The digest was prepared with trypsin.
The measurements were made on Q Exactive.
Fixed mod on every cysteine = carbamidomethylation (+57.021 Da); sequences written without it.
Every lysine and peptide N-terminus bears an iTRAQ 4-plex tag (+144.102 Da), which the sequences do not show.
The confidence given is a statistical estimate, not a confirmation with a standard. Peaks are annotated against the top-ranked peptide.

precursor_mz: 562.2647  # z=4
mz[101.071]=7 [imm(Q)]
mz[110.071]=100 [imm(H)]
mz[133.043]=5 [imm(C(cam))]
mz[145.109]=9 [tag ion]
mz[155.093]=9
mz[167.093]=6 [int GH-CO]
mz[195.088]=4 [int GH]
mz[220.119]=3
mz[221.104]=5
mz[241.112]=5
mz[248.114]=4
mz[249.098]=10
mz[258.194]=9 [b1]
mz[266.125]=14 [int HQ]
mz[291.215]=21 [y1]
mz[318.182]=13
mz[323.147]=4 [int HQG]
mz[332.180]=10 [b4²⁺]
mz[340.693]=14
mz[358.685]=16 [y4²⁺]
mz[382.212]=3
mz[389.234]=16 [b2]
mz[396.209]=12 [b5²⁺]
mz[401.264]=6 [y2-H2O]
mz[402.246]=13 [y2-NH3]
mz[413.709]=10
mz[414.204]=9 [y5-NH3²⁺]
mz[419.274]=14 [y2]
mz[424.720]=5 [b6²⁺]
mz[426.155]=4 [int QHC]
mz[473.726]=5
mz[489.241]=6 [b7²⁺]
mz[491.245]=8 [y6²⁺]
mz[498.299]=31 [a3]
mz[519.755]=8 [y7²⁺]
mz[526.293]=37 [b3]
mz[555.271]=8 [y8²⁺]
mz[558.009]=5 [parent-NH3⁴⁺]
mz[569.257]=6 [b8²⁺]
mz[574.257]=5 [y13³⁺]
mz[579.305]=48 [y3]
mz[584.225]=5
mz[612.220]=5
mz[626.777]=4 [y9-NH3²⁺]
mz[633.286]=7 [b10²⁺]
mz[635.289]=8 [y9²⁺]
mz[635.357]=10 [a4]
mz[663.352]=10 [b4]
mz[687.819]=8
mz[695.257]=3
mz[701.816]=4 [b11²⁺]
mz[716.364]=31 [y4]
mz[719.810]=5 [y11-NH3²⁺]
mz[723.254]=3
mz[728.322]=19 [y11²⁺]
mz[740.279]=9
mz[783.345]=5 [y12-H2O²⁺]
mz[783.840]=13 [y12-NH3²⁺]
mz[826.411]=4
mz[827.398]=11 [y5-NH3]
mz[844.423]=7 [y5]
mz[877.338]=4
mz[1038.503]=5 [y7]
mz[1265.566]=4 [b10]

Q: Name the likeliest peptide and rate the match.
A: LMHHQGECAGHQHCQK [99%]

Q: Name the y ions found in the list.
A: y1, y2, y3, y4, y5, y6, y7, y8, y9, y11 and y13.

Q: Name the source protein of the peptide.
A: F-actin-capping protein subunit alpha-3 (Capza3, P70190), residues 43 to 58.

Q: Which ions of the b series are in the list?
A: b1, b2, b3, b4, b5, b6, b7, b8, b10 and b11.